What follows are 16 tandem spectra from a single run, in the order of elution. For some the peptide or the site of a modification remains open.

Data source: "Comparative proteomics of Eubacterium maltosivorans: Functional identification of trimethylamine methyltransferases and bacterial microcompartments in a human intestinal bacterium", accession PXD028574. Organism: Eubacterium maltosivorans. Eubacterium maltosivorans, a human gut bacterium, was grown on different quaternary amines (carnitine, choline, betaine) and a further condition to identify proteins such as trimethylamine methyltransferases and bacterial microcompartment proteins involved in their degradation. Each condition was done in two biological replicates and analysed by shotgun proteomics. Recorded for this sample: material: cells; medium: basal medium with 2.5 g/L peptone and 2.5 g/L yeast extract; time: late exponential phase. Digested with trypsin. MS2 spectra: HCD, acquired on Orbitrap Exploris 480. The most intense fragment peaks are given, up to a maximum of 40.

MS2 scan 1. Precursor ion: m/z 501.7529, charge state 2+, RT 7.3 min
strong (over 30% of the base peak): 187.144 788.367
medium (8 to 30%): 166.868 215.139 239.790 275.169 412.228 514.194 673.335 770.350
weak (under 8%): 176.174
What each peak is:
y3: 275.169
y4: 412.228
y6: 673.335
y7: 788.367
b2: 215.139
y7-H2O: 770.350
a2: 187.144
Candidates, best first:
1. TLDNFHGAK (99%)
Precursor error: -1.8 ppm
Explained intensity: 88%
Protein match: UDP-N-acetylmuramate--L-alanine ligase (murC, A0A4P9C9Y5)

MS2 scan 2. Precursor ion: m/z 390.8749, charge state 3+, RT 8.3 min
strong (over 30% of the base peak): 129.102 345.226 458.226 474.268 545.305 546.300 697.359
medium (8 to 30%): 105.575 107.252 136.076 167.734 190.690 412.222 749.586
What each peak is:
y3: 345.226
y4: 474.268
y5: 545.305
b4: 458.226
b7: 697.359
Candidates, best first:
1. KVDDPAAEVAR (90%)
Precursor error: -1.0 ppm
Explained intensity: 54%
Protein match: Phosphoenolpyruvate-protein phosphotransferase (ptsP, A0A4P9CE02)

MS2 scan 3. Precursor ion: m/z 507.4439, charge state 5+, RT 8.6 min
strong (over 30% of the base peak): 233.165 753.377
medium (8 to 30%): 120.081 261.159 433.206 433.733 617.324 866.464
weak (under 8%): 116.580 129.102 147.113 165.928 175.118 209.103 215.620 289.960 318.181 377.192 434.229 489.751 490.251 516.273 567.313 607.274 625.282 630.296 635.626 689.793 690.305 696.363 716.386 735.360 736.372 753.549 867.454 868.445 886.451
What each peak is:
y1: 175.118
y3: 433.206
b2: 209.103
b12^2+: 625.282
b13^2+: 689.793
b18^3+: 635.626
Candidates, best first:
1. AHTEESIHESGAEVQKGNPVEER (90%)
Precursor error: -0.4 ppm
Explained intensity: 8%
Protein match: Phosphoribosylformylglycinamidine synthase (CPZ25_008265, A0A4P9C7C1)
Likely also present: FIGEYKEK, charge 2, m/z 507.27; its peaks: y1 147.113, b2 261.159, b3 318.181, y4 567.313, y6 753.377, y7 866.464

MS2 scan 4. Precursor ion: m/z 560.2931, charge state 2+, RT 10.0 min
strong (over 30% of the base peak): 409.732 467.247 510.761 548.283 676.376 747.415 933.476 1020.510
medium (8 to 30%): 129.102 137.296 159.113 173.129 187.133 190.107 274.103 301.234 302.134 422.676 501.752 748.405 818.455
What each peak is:
y4: 548.283
y5: 676.376
y6: 747.415
y7: 818.455
y7^2+: 409.732
y8: 933.476
y8^2+: 467.247
y9: 1020.510
y9^2+: 510.761
b3: 302.134
y9-H2O^2+: 501.752
a2: 159.113
SDA internal: 274.103
Candidates, best first:
1. VSDAAKEMLR (99%)
Precursor error: -3.3 ppm
Explained intensity: 84%
Protein match: Formylmethanofuran dehydrogenase (CPZ25_003720, A0A4P9C788)

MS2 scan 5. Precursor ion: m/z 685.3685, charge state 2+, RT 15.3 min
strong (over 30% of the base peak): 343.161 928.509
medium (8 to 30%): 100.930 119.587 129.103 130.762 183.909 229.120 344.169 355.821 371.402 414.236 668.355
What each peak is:
y8: 928.509
b2: 229.120
b3: 343.161
y1-H2O: 129.103
Candidates, best first:
1. IDNVPDIKDVNK (90%)
Precursor error: -1.8 ppm
Explained intensity: 58%
Protein match: UDP-N-acetylglucosamine 1-carboxyvinyltransferase (murA, A0A4P9CA44)

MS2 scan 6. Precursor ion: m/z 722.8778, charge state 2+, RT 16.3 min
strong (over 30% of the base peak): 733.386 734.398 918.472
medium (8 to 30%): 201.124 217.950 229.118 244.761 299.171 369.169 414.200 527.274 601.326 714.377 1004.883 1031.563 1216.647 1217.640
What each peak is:
y6: 733.386
y8: 918.472
y9: 1031.563
y11: 1216.647
b2: 229.118
b4: 414.200
b5: 527.274
a2: 201.124
precursor-NH3^2+: 714.377
ANI internal: 299.171
y11 isotope: 1217.640
Candidates, best first:
1. VEANIGQPQVAYR (90%)
Precursor error: -4.1 ppm
Explained intensity: 78%
Protein match: Elongation factor G (fusA, A0A4P9C8N5)

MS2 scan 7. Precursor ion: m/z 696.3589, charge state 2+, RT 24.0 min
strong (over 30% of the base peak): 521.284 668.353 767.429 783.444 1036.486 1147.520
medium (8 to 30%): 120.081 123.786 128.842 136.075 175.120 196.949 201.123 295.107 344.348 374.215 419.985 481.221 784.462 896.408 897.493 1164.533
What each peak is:
y1: 175.120
y7: 783.444
y8: 897.493
b2: 201.123
imm(F): 120.081
Candidates, best first:
1. SIFM[+15.9949]NPNIVNAR (90%)
Precursor error: +0.4 ppm
Explained intensity: 23%
Protein match: Phosphoenolpyruvate carboxykinase (CPZ25_016515, A0A4V1GMD0)

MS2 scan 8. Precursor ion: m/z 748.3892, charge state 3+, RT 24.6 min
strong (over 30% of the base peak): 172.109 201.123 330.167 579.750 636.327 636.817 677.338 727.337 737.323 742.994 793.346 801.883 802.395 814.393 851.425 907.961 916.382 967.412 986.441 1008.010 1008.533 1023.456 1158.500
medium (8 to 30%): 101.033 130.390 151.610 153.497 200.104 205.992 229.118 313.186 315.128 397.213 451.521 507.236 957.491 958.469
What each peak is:
y11^2+: 636.327
y14^2+: 801.883
y15^2+: 851.425
y16^2+: 907.961
y17^2+: 957.491
y18^2+: 1008.010
b2: 229.118
b3: 330.167
a2: 201.123
Candidates, best first:
1. VETVLVTDDVVSSENIPDRR (90%)
Precursor error: +0.7 ppm
Explained intensity: 28%
Protein match: Dihydroxyacetone kinase subunit DhaK (CPZ25_014550, A0A4P9CD33)
Likely also present: QALTDMDQAIGDGDHGINMSR, charge 3, m/z 749.00; its peaks: b2 200.104, b3 313.186, y6 677.338, y7 814.393, y9 986.441

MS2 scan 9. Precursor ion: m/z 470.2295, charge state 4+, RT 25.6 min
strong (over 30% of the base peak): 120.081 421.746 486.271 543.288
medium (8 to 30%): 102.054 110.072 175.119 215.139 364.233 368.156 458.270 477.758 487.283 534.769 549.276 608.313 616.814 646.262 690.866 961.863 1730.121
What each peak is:
y1: 175.119
y4: 458.270
y6^2+: 364.233
y7^2+: 421.746
y8^2+: 486.271
y9^2+: 543.288
y10^2+: 616.814
b3: 368.156
b5: 646.262
y8-NH3^2+: 477.758
y9-NH3^2+: 534.769
y10-NH3^2+: 608.313
imm(E): 102.054
imm(H): 110.072
imm(F): 120.081
Candidates, best first:
1. TEHMFFNEDRIPSVR (99%)
Precursor error: -0.1 ppm
Explained intensity: 84%
Protein match: Pyruvate, phosphate dikinase (CPZ25_001755, A0A4V1GLK3)

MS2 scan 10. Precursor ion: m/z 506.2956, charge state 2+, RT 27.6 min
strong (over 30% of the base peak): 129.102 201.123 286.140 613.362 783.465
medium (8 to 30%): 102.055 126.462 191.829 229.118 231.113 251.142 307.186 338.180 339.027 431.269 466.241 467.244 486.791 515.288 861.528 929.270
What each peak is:
y5: 613.362
y5^2+: 307.186
y7: 783.465
b2: 229.118
b3: 286.140
a2: 201.123
imm(E): 102.055
Candidates, best first:
1. DLGLPIVER (90%)
Precursor error: +0.6 ppm
Explained intensity: 55%
Protein match: UDP-N-acetylmuramate--L-alanine ligase (murC, A0A4P9C9Y5)

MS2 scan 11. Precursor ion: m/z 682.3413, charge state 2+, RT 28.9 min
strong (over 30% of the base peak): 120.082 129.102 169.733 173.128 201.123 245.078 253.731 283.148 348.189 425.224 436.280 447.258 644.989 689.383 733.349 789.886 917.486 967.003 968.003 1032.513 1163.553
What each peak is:
y3: 348.189
y4: 447.258
y6: 689.383
y8: 917.486
y9: 1032.513
y10: 1163.553
b2: 201.123
y1-H2O: 129.102
a2: 173.128
DE internal: 245.078
Candidates, best first:
1. SLMDEVEIVSNK (99%)
Precursor error: -1.5 ppm
Explained intensity: 53%
Protein match: Histidine kinase (CPZ25_016950, A0A4P9CDI0)

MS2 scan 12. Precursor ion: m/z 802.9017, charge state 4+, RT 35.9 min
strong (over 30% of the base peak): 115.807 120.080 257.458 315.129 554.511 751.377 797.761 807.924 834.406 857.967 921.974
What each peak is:
y9: 834.406
b14^2+: 751.377
b15^2+: 807.924
b17^2+: 921.974
EAN internal: 315.129
imm(F): 120.080
Candidates, best first:
1. KALEKAGLTIDDMDLVEANEAFAAQSCAVGK (60%)
2. other (40%)

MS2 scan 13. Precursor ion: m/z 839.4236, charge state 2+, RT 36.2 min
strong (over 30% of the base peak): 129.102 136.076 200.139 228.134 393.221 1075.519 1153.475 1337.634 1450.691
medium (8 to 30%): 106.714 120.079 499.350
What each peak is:
y9: 1075.519
y11: 1337.634
y12: 1450.691
b2: 228.134
a2: 200.139
imm(F): 120.079
Candidates, best first:
1. NLLDFNDLEQSTLR (60%)
2. other (40%)

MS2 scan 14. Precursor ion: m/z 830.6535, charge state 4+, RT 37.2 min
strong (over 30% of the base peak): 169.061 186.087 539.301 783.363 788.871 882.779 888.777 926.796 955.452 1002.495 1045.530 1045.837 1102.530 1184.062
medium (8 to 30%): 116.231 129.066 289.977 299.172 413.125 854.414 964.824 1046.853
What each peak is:
y5: 539.301
y7: 783.363
y8: 854.414
y9: 955.452
y10: 1102.530
y14^2+: 788.871
y27^3+: 1002.495
b2: 186.087
b2-NH3: 169.061
b4-NH3: 413.125
INA internal: 299.172
Candidates, best first:
1. GQEDINALIAESMKKDPVYDFTAEDGVAHR (90%)
Precursor error: +0.7 ppm
Explained intensity: 52%
Protein match: DUF1015 domain-containing protein (CPZ25_016595, A0A4P9CDU8)

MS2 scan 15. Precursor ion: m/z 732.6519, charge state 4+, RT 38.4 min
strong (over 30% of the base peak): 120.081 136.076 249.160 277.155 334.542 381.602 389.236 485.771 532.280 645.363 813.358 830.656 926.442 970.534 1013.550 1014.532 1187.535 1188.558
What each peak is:
y4: 532.280
y5: 645.363
y8: 970.534
y8^2+: 485.771
b9: 1013.550
imm(F): 120.081
Candidates, best first:
1. KLAM[+15.9949]DIPDIIFIGKDGITPEVIQQTR (60%)
2. other (40%)

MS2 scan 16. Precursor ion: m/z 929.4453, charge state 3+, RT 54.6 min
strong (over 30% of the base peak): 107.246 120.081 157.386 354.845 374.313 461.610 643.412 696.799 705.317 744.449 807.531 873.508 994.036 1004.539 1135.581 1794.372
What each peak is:
y6: 643.412
y7: 744.449
y8: 873.508
y9: 1004.539
y10: 1135.581
b13^2+: 705.317
b13-NH3^2+: 696.799
imm(F): 120.081
Candidates, best first:
1. TKGPDDGVTFDEFIEMMETGVNIIK (90%)
Precursor error: -1.8 ppm
Explained intensity: 57%
Protein match: phosphoenolpyruvate--glycerone phosphotransferase (dhaL, A0A4V1GM94)